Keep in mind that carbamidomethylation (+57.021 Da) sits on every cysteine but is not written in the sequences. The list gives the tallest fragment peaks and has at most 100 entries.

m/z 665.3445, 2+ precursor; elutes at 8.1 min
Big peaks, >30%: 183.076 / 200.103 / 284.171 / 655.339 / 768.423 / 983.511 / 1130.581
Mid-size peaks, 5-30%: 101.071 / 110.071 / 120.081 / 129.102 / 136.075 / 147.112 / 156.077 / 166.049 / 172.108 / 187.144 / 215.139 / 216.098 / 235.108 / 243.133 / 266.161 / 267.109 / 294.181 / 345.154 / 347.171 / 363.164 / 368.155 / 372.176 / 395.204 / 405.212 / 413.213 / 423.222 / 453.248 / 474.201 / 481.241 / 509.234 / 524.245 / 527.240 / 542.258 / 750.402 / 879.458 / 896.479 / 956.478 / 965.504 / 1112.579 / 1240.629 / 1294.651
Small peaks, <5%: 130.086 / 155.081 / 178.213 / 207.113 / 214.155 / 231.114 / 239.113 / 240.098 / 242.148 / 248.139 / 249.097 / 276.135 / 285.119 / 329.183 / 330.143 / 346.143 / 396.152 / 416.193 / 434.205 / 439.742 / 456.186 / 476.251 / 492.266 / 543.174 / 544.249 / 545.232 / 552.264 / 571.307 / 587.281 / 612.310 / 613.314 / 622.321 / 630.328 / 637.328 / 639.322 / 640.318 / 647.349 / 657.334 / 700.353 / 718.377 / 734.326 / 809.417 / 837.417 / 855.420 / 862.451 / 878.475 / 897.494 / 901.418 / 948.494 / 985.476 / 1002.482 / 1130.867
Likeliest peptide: AQFSQILEEHK
Confidence in the match: 99%
Modifications: none
Chemical formula: C59H92N16O19
Mass error: +1.5 ppm
Share of listed intensity explained: 79%
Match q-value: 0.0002
Precursor neutral mass: 1328.674 Da
Residues whose order the peaks leave open: A1-Q2
Assignments:
200.103  b2
1130.581  y9
983.511  y8
655.339  y5
183.076  b2-NH3
284.171  y2
768.423  y6
542.258  y4
879.458  y7-NH3
1240.629  y10-H2O
266.161  y2-H2O
413.213  y3
120.081  F immonium
372.176  internal-LEE
395.204  y3-H2O
347.171  b3
147.112  y1
524.245  y4-H2O
110.071  H immonium
363.164  internal-QFS
243.133  internal-LE
896.479  y7
129.102  y1-H2O
965.504  y8-H2O
101.071  Q immonium
267.109  internal-EH
216.098  internal-SQ
1112.579  y9-H2O
345.154  internal-QFS-H2O
215.139  internal-LE-CO
235.108  internal-FS
172.108  a2
509.234  internal-LEEH
637.328  y5-H2O
476.251  internal-FSQI
878.475  y7-H2O
130.086  y1-NH3
329.183  internal-SQI
396.152  internal-EEH
439.742  y7-H2O++
207.113  internal-FS-CO
434.205  b4
249.097  internal-EH-H2O
416.193  b4-H2O
239.113  internal-EH-CO
248.139  internal-QF-CO
276.135  internal-QF
330.143  b3-NH3
544.249  b5-H2O
242.148  internal-QI
657.334  b6-H2O
545.232  b5-NH3
214.155  internal-QI-CO

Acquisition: The proteins were cleaved with trypsin. Mass spectrometer: Orbitrap Fusion Lumos.